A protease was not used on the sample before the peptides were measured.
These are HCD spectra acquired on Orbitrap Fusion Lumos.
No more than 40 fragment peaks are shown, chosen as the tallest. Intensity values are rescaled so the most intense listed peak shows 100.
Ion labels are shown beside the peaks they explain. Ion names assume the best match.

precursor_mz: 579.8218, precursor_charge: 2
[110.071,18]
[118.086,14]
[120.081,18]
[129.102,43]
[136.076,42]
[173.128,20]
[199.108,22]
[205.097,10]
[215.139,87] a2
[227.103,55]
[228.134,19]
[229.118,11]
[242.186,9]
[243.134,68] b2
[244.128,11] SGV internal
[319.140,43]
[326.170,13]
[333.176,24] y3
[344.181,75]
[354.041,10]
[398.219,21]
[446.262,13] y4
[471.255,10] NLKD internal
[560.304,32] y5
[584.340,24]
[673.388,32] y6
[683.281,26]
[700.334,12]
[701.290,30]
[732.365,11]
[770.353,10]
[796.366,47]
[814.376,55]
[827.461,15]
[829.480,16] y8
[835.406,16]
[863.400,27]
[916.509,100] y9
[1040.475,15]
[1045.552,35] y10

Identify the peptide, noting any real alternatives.
IESGVINLKDA
Certainty: confident
Alternative assignments: none

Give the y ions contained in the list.
y3, y4, y5, y6, y8, y9 and y10.

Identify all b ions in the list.
b2.